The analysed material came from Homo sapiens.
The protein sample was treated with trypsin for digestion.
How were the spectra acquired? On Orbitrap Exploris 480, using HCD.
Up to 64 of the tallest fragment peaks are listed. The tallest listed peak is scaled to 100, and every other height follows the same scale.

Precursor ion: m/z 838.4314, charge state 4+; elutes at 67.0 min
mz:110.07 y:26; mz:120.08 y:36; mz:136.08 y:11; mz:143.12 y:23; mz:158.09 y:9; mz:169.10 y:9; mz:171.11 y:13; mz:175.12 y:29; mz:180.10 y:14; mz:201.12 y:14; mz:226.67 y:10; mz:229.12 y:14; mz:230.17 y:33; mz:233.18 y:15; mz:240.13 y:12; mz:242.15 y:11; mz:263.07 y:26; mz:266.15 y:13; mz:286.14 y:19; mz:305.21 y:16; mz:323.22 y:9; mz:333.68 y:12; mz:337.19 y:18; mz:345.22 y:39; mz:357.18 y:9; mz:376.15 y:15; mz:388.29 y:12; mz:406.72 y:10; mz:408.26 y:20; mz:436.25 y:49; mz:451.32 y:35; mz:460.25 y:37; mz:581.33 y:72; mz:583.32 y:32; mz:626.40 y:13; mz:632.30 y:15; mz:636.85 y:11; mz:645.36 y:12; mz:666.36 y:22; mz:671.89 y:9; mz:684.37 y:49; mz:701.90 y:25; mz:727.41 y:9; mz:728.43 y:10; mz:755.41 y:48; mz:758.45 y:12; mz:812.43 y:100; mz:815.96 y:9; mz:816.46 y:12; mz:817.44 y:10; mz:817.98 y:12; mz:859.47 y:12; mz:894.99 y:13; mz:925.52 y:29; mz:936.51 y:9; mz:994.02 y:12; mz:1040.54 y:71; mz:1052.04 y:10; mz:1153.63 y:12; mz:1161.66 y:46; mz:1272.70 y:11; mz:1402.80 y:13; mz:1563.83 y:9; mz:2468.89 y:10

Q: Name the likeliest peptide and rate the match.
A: (tmtpro)-MFTAGIDLM(ox)DM(ox)ASDILQPK(tmtpro)GDDVAR [99%]

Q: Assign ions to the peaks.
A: 175.12 -> y1, 345.22 -> y3, 460.25 -> y4, 632.30 -> y6, 1161.66 -> y8, 581.33 -> y8^2+, 645.36 -> y9^2+, 1402.80 -> y10, 701.90 -> y10^2+, 758.45 -> y11^2+, 815.96 -> y12^2+, 859.47 -> y13^2+, 894.99 -> y14^2+, 436.25 -> b1, 583.32 -> b2, 684.37 -> b3, 755.41 -> b4, 812.43 -> b5, 925.52 -> b6, 1040.54 -> b7, 1153.63 -> b8, 158.09 -> y1-NH3, 1272.70 -> y9-NH3, 636.85 -> y9-NH3^2+, 666.36 -> b3-H2O, 408.26 -> a1, 727.41 -> a4, 143.12 -> internal GI-CO, 171.11 -> internal GI, 201.12 -> internal ID-CO, 229.12 -> internal ID, 242.15 -> internal LQ, 263.07 -> internal M(ox)D, 286.14 -> internal GID, 357.18 -> internal AGID, 376.15 -> internal DLM(ox), 817.44 -> internal PK(tmtpro)GDD, 120.08 -> immonium F, 305.21 -> cleaved tag, 816.46 -> y12^2+ isotope